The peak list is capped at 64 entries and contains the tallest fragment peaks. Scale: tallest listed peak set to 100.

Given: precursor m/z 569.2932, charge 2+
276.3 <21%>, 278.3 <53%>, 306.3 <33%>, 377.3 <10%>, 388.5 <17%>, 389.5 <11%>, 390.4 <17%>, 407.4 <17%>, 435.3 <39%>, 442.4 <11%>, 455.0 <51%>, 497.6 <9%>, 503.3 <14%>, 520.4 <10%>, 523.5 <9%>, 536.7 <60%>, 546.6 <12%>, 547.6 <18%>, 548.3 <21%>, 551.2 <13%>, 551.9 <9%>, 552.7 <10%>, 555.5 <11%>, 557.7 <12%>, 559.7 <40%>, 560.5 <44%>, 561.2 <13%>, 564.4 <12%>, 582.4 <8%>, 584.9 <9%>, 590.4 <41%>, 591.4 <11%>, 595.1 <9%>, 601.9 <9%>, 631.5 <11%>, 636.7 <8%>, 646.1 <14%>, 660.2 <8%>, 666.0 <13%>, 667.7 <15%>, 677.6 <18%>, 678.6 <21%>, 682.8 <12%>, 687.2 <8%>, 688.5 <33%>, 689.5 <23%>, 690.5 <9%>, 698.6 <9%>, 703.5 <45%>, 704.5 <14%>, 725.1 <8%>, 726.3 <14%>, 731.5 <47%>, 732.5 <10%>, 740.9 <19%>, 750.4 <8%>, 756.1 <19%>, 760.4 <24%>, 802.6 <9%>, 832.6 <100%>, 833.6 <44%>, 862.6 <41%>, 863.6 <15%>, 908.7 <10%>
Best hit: [Carbamidomethyl]-TFEISDIGAK
Probability correct: 0.65
Peak identities: 278.3 (a2), 306.3 (b2), 388.5 (y4), 407.4 (a3), 435.3 (b3), 503.3 (y5), 520.4 (a4), 548.3 (b4), 560.5 (prec-H2O^2), 590.4 (y6), 591.4 (y6 isotope), 703.5 (y7), 704.5 (y7 isotope), 750.4 (b6), 832.6 (y8), 833.6 (y8 isotope)

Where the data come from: Taxon: Mus musculus. The sample: strain: BALB/c; material: cochlea. Enzyme: trypsin. MS2 spectra: CID, acquired on LTQ Orbitrap Velos. The fragment scans are low resolution (about ±0.5 m/z).